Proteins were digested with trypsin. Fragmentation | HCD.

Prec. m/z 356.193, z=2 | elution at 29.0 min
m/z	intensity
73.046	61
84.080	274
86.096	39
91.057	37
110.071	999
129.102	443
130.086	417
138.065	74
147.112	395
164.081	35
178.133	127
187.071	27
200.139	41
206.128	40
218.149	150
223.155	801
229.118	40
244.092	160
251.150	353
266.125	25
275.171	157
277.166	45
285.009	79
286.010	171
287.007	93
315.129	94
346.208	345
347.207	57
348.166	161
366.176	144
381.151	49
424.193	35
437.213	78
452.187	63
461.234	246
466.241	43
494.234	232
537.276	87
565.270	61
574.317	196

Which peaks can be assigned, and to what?
  147.112 y1 +K
  218.149 y2 +A
  275.171 y3 +G
  346.208 y4 +A
  461.234 y5 +D
  574.317 y6 +I
  251.150 b2 +HI
  366.176 b3 +D
  437.213 b4 +A
  494.234 b5 +G
  565.270 b6 +A
  129.102 y1-18
  130.086 y1-17
  200.139 y2-18
  348.166 b3-18
  223.155 a2
  466.241 a5
  537.276 a6
  187.071 DA internal
  229.118 ID internal
  244.092 DAG internal
  315.129 DAGA internal
  84.080 immonium K-17
  86.096 immonium L/I
  110.071 immonium H

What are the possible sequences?
HIDAGAK [very high, 99%]

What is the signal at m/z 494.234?
m/z 494.234 is b5: the first 5 residues (HIDAG), charge 1+.

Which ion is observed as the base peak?
The ion immonium H accounts for m/z 110.071: the immonium ion of histidine.

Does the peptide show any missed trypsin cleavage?
None were missed.

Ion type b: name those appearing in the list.
b2, b3, b4, b5 and b6.